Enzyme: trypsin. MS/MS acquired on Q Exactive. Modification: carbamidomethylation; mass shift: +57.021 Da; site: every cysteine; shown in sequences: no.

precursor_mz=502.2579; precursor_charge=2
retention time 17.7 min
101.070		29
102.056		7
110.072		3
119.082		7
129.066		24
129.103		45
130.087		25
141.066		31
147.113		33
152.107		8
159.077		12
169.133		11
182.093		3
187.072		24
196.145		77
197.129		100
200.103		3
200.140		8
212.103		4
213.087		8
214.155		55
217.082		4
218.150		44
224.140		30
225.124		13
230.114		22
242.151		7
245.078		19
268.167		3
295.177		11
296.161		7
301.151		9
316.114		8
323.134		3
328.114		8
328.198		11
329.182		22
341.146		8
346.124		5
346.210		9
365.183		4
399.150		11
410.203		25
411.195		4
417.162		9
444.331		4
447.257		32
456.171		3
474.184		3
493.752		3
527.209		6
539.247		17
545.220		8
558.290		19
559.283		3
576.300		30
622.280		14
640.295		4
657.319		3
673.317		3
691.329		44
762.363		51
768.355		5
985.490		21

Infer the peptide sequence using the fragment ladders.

For the precursor at m/z 502.2579 in charge state 2+, the neutral mass is 1002.501 Da.

y series from the C-terminal end, starting value H2O + H+ (19.018):
y1 147.113: +128.095 = K
y2 218.150: +71.037 = A
y3 346.210: +128.060 = Q
y4 447.257: +101.047 = T
y5 576.300: +129.043 = E
y6 691.329: +115.029 = D
y7 762.363: +71.034 = A
From: last y ion; to: whole peptide (MH+); difference: 241.15 = a gap (could be L/I + Q, in either order)

That gives [241.15 Da]ADETQAK; these steps do not settle the rest.

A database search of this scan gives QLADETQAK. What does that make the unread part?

- QL: calculated 241.143, observed 241.15
The peptide's calculated mass is 1002.498 Da.

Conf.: near certain
Marked peaks: 101.070 a1, 102.056 Imm-E, 129.103 y1-H2O, 130.087 y1-NH3, 147.113 y1, 159.077 AD-CO internal, 187.072 AD internal, 200.103 QA internal, 200.140 y2-H2O, 212.103 TQ-H2O internal, 214.155 a2, 217.082 DE-CO internal, 218.150 y2, 224.140 b2-H2O, 225.124 b2-NH3, 230.114 TQ internal, 242.151 b2, 245.078 DE internal, 295.177 b3-H2O, 296.161 b3-NH3, 301.151 TQA internal, 316.114 ADE internal, 328.114 DET-H2O internal, 328.198 y3-H2O, 329.182 y3-NH3, 346.124 DET internal, 346.210 y3, 410.203 b4-H2O, 417.162 ADET internal, 447.257 y4, 474.184 DETQ internal, 539.247 b5-H2O, 558.290 y5-H2O, 576.300 y5, 640.295 b6-H2O, 673.317 y6-H2O, 691.329 y6, 762.363 y7, 768.355 b7-H2O